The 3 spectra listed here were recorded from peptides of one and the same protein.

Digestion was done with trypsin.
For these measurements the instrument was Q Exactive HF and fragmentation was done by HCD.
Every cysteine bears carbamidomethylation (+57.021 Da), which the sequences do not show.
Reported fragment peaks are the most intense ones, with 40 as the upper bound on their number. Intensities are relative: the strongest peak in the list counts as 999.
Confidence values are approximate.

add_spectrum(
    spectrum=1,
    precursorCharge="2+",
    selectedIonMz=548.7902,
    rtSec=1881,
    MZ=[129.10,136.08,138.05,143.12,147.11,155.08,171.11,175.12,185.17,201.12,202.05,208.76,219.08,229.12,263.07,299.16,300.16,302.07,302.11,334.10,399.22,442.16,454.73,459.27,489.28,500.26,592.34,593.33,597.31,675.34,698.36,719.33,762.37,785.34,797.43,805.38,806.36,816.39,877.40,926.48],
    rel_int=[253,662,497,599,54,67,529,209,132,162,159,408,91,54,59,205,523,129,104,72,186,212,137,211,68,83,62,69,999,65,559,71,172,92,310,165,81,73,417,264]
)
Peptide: GLEVTPHSTR
Est. probability: 99%
What each peak is: 175.12 = y1; 597.31 = y5; 299.16 = y5++; 698.36 = y6; 797.43 = y7; 926.48 = y8; 171.11 = b2; 300.16 = b3; 399.22 = b4; 454.73 = y8-H2O++; 143.12 = a2; 201.12 = internal VT; 229.12 = internal EV

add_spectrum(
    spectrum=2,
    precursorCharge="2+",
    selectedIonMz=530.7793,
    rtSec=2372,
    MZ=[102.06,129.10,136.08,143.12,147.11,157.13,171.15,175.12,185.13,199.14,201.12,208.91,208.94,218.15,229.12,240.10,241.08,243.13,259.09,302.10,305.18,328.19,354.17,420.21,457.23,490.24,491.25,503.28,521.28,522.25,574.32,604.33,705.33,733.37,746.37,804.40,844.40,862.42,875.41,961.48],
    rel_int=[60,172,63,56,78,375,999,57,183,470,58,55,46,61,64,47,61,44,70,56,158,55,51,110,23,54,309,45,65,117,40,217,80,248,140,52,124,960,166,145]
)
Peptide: VVEEIADSAK
Est. probability: 99%
What each peak is: 147.11 = y1; 218.15 = y2; 305.18 = y3; 420.21 = y4; 491.25 = y5; 604.33 = y6; 733.37 = y7; 862.42 = y8; 961.48 = y9; 199.14 = b2; 328.19 = b3; 457.23 = b4; 129.10 = y1-H2O; 201.12 = y2-NH3; 844.40 = y8-H2O; 171.15 = a2; 157.13 = internal IA-CO; 185.13 = internal IA; 229.12 = internal VE; 241.08 = internal EE-H2O; 243.13 = internal EI; 259.09 = internal EE; 102.06 = immonium E

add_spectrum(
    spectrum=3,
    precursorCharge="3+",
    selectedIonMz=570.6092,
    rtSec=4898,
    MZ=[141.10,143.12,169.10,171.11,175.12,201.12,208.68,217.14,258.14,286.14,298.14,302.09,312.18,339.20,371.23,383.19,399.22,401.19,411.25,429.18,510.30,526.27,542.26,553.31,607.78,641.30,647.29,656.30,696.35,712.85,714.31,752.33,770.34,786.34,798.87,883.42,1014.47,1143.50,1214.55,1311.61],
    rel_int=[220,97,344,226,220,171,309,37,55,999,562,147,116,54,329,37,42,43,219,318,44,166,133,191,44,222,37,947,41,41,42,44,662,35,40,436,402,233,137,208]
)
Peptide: IGDIPAEMIEDDVHR
Est. probability: 99%
What each peak is: 175.12 = y1; 312.18 = y2; 411.25 = y3; 526.27 = y4; 641.30 = y5; 770.34 = y6; 883.42 = y7; 1014.47 = y8; 1143.50 = y9; 1214.55 = y10; 607.78 = y10++; 1311.61 = y11; 656.30 = y11++; 712.85 = y12++; 798.87 = y14++; 171.11 = b2; 286.14 = b3; 399.22 = b4; 696.35 = b7; 752.33 = y6-H2O; 647.29 = y11-H2O++; 143.12 = a2; 258.14 = a3; 371.23 = a4; 141.10 = internal PA-CO; 169.10 = internal PA; 298.14 = internal PAE; 383.19 = internal GDIP; 429.18 = internal PAEM; 542.26 = internal PAEMI

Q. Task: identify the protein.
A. Trigger factor (tig, A0A3S6QQN0, Liquorilactobacillus hordei).

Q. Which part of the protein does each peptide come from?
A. GLEVTPHSTR (123-132), IGDIPAEMIEDDVHR (302-316), VVEEIADSAK (416-425).

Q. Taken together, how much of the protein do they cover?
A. The covered part amounts to 35 of 434 residues (8%).